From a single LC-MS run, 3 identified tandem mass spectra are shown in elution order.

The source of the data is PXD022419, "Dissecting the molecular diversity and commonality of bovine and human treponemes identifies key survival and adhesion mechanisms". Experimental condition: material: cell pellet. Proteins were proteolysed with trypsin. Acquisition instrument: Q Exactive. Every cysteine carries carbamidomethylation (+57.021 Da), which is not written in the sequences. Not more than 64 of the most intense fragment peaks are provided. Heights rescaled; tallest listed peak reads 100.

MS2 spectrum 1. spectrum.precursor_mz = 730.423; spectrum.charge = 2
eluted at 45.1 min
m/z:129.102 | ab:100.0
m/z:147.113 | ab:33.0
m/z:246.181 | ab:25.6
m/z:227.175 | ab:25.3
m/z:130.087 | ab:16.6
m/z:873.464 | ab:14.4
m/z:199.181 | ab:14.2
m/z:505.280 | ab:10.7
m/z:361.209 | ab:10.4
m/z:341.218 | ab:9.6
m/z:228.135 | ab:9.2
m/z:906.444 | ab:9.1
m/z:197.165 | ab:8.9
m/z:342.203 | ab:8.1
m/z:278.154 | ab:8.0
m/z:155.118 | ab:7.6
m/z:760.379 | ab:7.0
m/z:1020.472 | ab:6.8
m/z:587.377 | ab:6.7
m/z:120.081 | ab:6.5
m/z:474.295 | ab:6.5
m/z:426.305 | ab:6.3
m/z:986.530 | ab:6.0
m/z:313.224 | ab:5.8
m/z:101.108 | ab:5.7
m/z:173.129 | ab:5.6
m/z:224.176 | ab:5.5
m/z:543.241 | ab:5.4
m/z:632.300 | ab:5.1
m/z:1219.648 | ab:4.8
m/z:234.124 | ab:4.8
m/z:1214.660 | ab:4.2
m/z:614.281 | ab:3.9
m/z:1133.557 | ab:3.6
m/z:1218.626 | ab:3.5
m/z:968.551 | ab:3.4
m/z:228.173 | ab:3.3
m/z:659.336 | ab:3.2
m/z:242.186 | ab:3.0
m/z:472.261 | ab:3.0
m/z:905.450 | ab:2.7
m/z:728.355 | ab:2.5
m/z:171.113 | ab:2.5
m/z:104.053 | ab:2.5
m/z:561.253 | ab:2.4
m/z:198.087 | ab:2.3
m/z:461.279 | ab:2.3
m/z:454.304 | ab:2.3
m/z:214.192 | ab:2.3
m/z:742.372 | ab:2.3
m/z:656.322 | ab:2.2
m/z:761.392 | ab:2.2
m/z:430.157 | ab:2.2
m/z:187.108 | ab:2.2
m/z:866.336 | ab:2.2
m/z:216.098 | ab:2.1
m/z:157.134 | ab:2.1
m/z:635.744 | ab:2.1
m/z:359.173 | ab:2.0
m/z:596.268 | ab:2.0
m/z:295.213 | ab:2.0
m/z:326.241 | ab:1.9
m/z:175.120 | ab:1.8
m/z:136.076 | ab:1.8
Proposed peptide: KLASGSDTILLDVK
How sure: 99%
Formula: C64H114N16O22; Bonds covered: 9 of 13
Fragment annotation:
m/z:129.102 | ab:100.0 | assignment:y1-H2O
m/z:147.113 | ab:33.0 | assignment:y1
m/z:246.181 | ab:25.6 | assignment:y2
m/z:227.175 | ab:25.3 | assignment:?
m/z:130.087 | ab:16.6 | assignment:y1-NH3
m/z:873.464 | ab:14.4 | assignment:b9
m/z:199.181 | ab:14.2 | assignment:?
m/z:505.280 | ab:10.7 | assignment:?
m/z:361.209 | ab:10.4 | assignment:y3
m/z:341.218 | ab:9.6 | assignment:?
m/z:228.135 | ab:9.2 | assignment:?
m/z:906.444 | ab:9.1 | assignment:?
m/z:197.165 | ab:8.9 | assignment:?
m/z:342.203 | ab:8.1 | assignment:int LLD
m/z:278.154 | ab:8.0 | assignment:?
m/z:155.118 | ab:7.6 | assignment:?
m/z:760.379 | ab:7.0 | assignment:b8
m/z:1020.472 | ab:6.8 | assignment:?
m/z:587.377 | ab:6.7 | assignment:y5
m/z:120.081 | ab:6.5 | assignment:?
m/z:474.295 | ab:6.5 | assignment:y4
m/z:426.305 | ab:6.3 | assignment:?
m/z:986.530 | ab:6.0 | assignment:?
m/z:313.224 | ab:5.8 | assignment:b3
m/z:101.108 | ab:5.7 | assignment:a1
m/z:173.129 | ab:5.6 | assignment:?
m/z:224.176 | ab:5.5 | assignment:b2-H2O
m/z:543.241 | ab:5.4 | assignment:?
m/z:632.300 | ab:5.1 | assignment:?
m/z:1219.648 | ab:4.8 | assignment:?
m/z:234.124 | ab:4.8 | assignment:?
m/z:1214.660 | ab:4.2 | assignment:b12
m/z:614.281 | ab:3.9 | assignment:?
m/z:1133.557 | ab:3.6 | assignment:?
m/z:1218.626 | ab:3.5 | assignment:?
m/z:968.551 | ab:3.4 | assignment:?
m/z:228.173 | ab:3.3 | assignment:y2-H2O
m/z:659.336 | ab:3.2 | assignment:b7
m/z:242.186 | ab:3.0 | assignment:b2
m/z:472.261 | ab:3.0 | assignment:?
m/z:905.450 | ab:2.7 | assignment:?
m/z:728.355 | ab:2.5 | assignment:?
m/z:171.113 | ab:2.5 | assignment:?
m/z:104.053 | ab:2.5 | assignment:?
m/z:561.253 | ab:2.4 | assignment:?
m/z:198.087 | ab:2.3 | assignment:int ASG-H2O
m/z:461.279 | ab:2.3 | assignment:?
m/z:454.304 | ab:2.3 | assignment:?
m/z:214.192 | ab:2.3 | assignment:a2
m/z:742.372 | ab:2.3 | assignment:b8-H2O
m/z:656.322 | ab:2.2 | assignment:?
m/z:761.392 | ab:2.2 | assignment:?
m/z:430.157 | ab:2.2 | assignment:?
m/z:187.108 | ab:2.2 | assignment:?
m/z:866.336 | ab:2.2 | assignment:?
m/z:216.098 | ab:2.1 | assignment:int ASG
m/z:157.134 | ab:2.1 | assignment:?
m/z:635.744 | ab:2.1 | assignment:?
m/z:359.173 | ab:2.0 | assignment:?
m/z:596.268 | ab:2.0 | assignment:?
m/z:295.213 | ab:2.0 | assignment:b3-H2O
m/z:326.241 | ab:1.9 | assignment:?
m/z:175.120 | ab:1.8 | assignment:?
m/z:136.076 | ab:1.8 | assignment:?

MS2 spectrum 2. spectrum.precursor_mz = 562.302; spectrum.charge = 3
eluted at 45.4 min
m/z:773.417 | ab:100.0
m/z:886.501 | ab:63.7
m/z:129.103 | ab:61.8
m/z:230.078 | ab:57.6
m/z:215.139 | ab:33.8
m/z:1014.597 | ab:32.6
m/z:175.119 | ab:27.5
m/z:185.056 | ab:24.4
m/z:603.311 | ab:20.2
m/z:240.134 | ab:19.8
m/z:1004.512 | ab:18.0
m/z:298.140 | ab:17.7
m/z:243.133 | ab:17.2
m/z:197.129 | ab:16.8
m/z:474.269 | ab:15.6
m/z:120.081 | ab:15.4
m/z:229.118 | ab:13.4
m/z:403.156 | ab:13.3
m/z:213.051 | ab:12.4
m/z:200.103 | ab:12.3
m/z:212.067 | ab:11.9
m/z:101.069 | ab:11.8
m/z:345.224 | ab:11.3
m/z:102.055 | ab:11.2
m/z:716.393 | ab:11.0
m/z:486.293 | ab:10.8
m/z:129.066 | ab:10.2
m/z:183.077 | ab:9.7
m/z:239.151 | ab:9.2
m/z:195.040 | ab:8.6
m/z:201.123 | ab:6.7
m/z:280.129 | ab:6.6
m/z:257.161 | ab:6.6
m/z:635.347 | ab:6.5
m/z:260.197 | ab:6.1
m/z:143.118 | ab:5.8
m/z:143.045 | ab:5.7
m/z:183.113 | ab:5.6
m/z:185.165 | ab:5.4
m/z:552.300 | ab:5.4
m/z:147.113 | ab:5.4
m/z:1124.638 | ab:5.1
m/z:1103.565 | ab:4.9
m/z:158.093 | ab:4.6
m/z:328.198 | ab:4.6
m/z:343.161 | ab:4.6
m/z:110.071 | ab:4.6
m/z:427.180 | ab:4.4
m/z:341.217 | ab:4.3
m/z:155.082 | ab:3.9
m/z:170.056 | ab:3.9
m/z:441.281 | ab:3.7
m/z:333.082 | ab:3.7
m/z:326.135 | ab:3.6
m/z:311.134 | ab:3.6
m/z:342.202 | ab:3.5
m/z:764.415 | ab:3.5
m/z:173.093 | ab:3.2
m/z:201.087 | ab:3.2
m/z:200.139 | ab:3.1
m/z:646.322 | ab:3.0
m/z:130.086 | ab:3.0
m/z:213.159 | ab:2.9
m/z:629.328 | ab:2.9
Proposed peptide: DNLEAQKIGLEEAVR
How sure: 99%
Formula: C71H121N21O26; Bonds covered: 10 of 14
Fragment annotation:
m/z:773.417 | ab:100.0 | assignment:y7
m/z:886.501 | ab:63.7 | assignment:y8
m/z:129.103 | ab:61.8 | assignment:?
m/z:230.078 | ab:57.6 | assignment:b2
m/z:215.139 | ab:33.8 | assignment:?
m/z:1014.597 | ab:32.6 | assignment:y9
m/z:175.119 | ab:27.5 | assignment:y1
m/z:185.056 | ab:24.4 | assignment:?
m/z:603.311 | ab:20.2 | assignment:y5
m/z:240.134 | ab:19.8 | assignment:?
m/z:1004.512 | ab:18.0 | assignment:?
m/z:298.140 | ab:17.7 | assignment:?
m/z:243.133 | ab:17.2 | assignment:?
m/z:197.129 | ab:16.8 | assignment:?
m/z:474.269 | ab:15.6 | assignment:y4
m/z:120.081 | ab:15.4 | assignment:?
m/z:229.118 | ab:13.4 | assignment:?
m/z:403.156 | ab:13.3 | assignment:?
m/z:213.051 | ab:12.4 | assignment:b2-NH3
m/z:200.103 | ab:12.3 | assignment:int AQ
m/z:212.067 | ab:11.9 | assignment:b2-H2O
m/z:101.069 | ab:11.8 | assignment:?
m/z:345.224 | ab:11.3 | assignment:y3
m/z:102.055 | ab:11.2 | assignment:imm. E
m/z:716.393 | ab:11.0 | assignment:y6
m/z:486.293 | ab:10.8 | assignment:?
m/z:129.066 | ab:10.2 | assignment:?
m/z:183.077 | ab:9.7 | assignment:int EA-H2O
m/z:239.151 | ab:9.2 | assignment:?
m/z:195.040 | ab:8.6 | assignment:?
m/z:201.123 | ab:6.7 | assignment:?
m/z:280.129 | ab:6.6 | assignment:?
m/z:257.161 | ab:6.6 | assignment:y2-NH3
m/z:635.347 | ab:6.5 | assignment:?
m/z:260.197 | ab:6.1 | assignment:?
m/z:143.118 | ab:5.8 | assignment:?
m/z:143.045 | ab:5.7 | assignment:?
m/z:183.113 | ab:5.6 | assignment:?
m/z:185.165 | ab:5.4 | assignment:?
m/z:552.300 | ab:5.4 | assignment:?
m/z:147.113 | ab:5.4 | assignment:?
m/z:1124.638 | ab:5.1 | assignment:y10-H2O
m/z:1103.565 | ab:4.9 | assignment:?
m/z:158.093 | ab:4.6 | assignment:y1-NH3
m/z:328.198 | ab:4.6 | assignment:y3-NH3
m/z:343.161 | ab:4.6 | assignment:b3
m/z:110.071 | ab:4.6 | assignment:?
m/z:427.180 | ab:4.4 | assignment:?
m/z:341.217 | ab:4.3 | assignment:?
m/z:155.082 | ab:3.9 | assignment:?
m/z:170.056 | ab:3.9 | assignment:?
m/z:441.281 | ab:3.7 | assignment:int AQKI
m/z:333.082 | ab:3.7 | assignment:?
m/z:326.135 | ab:3.6 | assignment:b3-NH3
m/z:311.134 | ab:3.6 | assignment:?
m/z:342.202 | ab:3.5 | assignment:?
m/z:764.415 | ab:3.5 | assignment:?
m/z:173.093 | ab:3.2 | assignment:int EA-CO
m/z:201.087 | ab:3.2 | assignment:int EA
m/z:200.139 | ab:3.1 | assignment:?
m/z:646.322 | ab:3.0 | assignment:?
m/z:130.086 | ab:3.0 | assignment:?
m/z:213.159 | ab:2.9 | assignment:?
m/z:629.328 | ab:2.9 | assignment:?
Further peaks fit a co-eluting peptide: EIVEIVTEKCPEIK, 3+, precursor 562.97. Ions: 147.11 is y1; 243.13 is b2; 260.20 is y2; 342.20 is b3; 486.29 is y4; 646.32 is y5; 1004.51 is y8

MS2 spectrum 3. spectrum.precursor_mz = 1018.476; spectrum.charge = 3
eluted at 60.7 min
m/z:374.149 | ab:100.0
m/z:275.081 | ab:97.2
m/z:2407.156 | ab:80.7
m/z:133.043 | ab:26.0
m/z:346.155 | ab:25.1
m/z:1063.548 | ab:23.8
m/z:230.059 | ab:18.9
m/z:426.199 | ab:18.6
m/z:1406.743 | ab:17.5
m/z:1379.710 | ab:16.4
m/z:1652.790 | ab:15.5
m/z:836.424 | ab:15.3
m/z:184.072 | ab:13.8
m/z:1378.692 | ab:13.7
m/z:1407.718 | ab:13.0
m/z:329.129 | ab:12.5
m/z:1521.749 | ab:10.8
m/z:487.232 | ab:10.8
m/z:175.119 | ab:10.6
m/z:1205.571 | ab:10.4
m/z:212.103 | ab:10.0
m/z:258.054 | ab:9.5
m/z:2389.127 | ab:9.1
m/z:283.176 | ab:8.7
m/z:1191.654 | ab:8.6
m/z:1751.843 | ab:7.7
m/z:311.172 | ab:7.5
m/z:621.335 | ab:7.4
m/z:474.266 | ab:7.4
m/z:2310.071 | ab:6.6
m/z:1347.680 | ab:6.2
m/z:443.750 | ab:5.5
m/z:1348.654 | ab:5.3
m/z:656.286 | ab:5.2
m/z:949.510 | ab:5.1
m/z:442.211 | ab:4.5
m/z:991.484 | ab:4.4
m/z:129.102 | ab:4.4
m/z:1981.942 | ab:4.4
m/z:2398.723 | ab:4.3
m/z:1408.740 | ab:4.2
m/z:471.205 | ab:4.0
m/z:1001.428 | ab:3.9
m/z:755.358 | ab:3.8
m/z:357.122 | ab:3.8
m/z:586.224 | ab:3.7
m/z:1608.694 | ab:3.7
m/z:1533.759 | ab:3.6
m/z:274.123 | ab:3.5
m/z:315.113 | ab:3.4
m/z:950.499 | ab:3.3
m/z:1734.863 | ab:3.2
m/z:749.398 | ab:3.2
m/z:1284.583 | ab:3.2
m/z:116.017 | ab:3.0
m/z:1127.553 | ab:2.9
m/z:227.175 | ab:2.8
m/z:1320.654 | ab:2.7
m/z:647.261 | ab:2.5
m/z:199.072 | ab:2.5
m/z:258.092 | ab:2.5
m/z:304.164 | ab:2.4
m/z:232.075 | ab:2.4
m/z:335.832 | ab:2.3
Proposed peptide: CNVICPGGVDTEVMDSQKNLSQFGLER
How sure: 99%
Formula: C126H205N37O45S3; Bonds covered: 18 of 26
Fragment annotation:
m/z:374.149 | ab:100.0 | assignment:b3
m/z:275.081 | ab:97.2 | assignment:b2
m/z:2407.156 | ab:80.7 | assignment:y22
m/z:133.043 | ab:26.0 | assignment:a1
m/z:346.155 | ab:25.1 | assignment:a3
m/z:1063.548 | ab:23.8 | assignment:y9
m/z:230.059 | ab:18.9 | assignment:?
m/z:426.199 | ab:18.6 | assignment:int PGGVD
m/z:1406.743 | ab:17.5 | assignment:y12
m/z:1379.710 | ab:16.4 | assignment:?
m/z:1652.790 | ab:15.5 | assignment:y14
m/z:836.424 | ab:15.3 | assignment:y7
m/z:184.072 | ab:13.8 | assignment:?
m/z:1378.692 | ab:13.7 | assignment:?
m/z:1407.718 | ab:13.0 | assignment:?
m/z:329.129 | ab:12.5 | assignment:?
m/z:1521.749 | ab:10.8 | assignment:y13
m/z:487.232 | ab:10.8 | assignment:b4
m/z:175.119 | ab:10.6 | assignment:y1
m/z:1205.571 | ab:10.4 | assignment:?
m/z:212.103 | ab:10.0 | assignment:int PGG
m/z:258.054 | ab:9.5 | assignment:b2-NH3
m/z:2389.127 | ab:9.1 | assignment:y22-H2O
m/z:283.176 | ab:8.7 | assignment:?
m/z:1191.654 | ab:8.6 | assignment:y10
m/z:1751.843 | ab:7.7 | assignment:?
m/z:311.172 | ab:7.5 | assignment:y5(2+)
m/z:621.335 | ab:7.4 | assignment:y5
m/z:474.266 | ab:7.4 | assignment:y4
m/z:2310.071 | ab:6.6 | assignment:y21
m/z:1347.680 | ab:6.2 | assignment:?
m/z:443.750 | ab:5.5 | assignment:?
m/z:1348.654 | ab:5.3 | assignment:?
m/z:656.286 | ab:5.2 | assignment:?
m/z:949.510 | ab:5.1 | assignment:y8
m/z:442.211 | ab:4.5 | assignment:?
m/z:991.484 | ab:4.4 | assignment:y17(2+)
m/z:129.102 | ab:4.4 | assignment:?
m/z:1981.942 | ab:4.4 | assignment:y17
m/z:2398.723 | ab:4.3 | assignment:?
m/z:1408.740 | ab:4.2 | assignment:?
m/z:471.205 | ab:4.0 | assignment:?
m/z:1001.428 | ab:3.9 | assignment:?
m/z:755.358 | ab:3.8 | assignment:?
m/z:357.122 | ab:3.8 | assignment:b3-NH3
m/z:586.224 | ab:3.7 | assignment:?
m/z:1608.694 | ab:3.7 | assignment:?
m/z:1533.759 | ab:3.6 | assignment:?
m/z:274.123 | ab:3.5 | assignment:int IC
m/z:315.113 | ab:3.4 | assignment:int CPG
m/z:950.499 | ab:3.3 | assignment:?
m/z:1734.863 | ab:3.2 | assignment:y15-NH3
m/z:749.398 | ab:3.2 | assignment:y6
m/z:1284.583 | ab:3.2 | assignment:?
m/z:116.017 | ab:3.0 | assignment:?
m/z:1127.553 | ab:2.9 | assignment:?
m/z:227.175 | ab:2.8 | assignment:?
m/z:1320.654 | ab:2.7 | assignment:?
m/z:647.261 | ab:2.5 | assignment:b5
m/z:199.072 | ab:2.5 | assignment:?
m/z:258.092 | ab:2.5 | assignment:int CP
m/z:304.164 | ab:2.4 | assignment:y2
m/z:232.075 | ab:2.4 | assignment:?
m/z:335.832 | ab:2.3 | assignment:?